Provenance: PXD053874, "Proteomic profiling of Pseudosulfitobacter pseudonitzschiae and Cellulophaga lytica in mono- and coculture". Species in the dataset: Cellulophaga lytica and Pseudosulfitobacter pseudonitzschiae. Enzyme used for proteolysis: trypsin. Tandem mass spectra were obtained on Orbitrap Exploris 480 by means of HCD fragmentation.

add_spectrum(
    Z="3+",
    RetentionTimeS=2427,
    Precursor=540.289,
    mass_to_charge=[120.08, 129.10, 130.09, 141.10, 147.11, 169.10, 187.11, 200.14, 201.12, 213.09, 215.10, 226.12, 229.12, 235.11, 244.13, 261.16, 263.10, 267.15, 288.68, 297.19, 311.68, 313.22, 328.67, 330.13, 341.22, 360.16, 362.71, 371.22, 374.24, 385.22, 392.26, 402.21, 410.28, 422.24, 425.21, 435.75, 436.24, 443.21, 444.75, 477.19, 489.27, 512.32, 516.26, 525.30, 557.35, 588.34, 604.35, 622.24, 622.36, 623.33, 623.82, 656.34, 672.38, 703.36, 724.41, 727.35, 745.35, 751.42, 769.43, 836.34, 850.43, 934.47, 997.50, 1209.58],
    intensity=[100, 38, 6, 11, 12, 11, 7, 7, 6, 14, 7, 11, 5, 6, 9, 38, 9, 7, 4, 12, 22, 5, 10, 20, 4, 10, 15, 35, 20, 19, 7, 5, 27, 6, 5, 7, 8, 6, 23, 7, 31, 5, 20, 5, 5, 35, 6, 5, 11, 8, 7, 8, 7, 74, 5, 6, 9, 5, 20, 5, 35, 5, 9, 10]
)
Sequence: PAKLPDFFDVDINK (firm)
PTMs: none
Calculated mass: 1617.8403 Da
Share of listed intensity explained: 76%
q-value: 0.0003
Protein's organism: Cellulophaga lytica
Observed mass: 1617.845 Da
Order not shown by the fragments: P1-A2, P5-D6
Assignments: {"F immonium": 120.08, "y1-H2O": 129.10, "y1-NH3": 130.09, "a2": 141.10, "y1": 147.11, "b2": 169.10, "DV-CO internal": 187.11, "AK internal": 200.14, "DI-CO internal": 201.12, "PD internal": 213.09, "DV internal": 215.10, "DI internal": 229.12, "DF-CO internal": 235.11, "y2-NH3": 244.13, "y2": 261.16, "DF internal": 263.10, "b3": 297.19, "b6 2+": 311.68, "AKL internal": 313.22, "DVD internal": 330.13, "PDF internal": 360.16, "y3": 374.24, "b7 2+": 385.22, "b4-H2O": 392.26, "b4": 410.28, "DVDI internal": 443.21, "FDVD internal": 477.19, "y4": 489.27, "b9 2+": 516.26, "y5": 588.34, "b6-H2O": 604.35, "b6": 622.36, "y6": 703.36, "b7-H2O": 751.42, "b7": 769.43, "y7": 850.43, "y8": 997.50, "y10": 1209.58}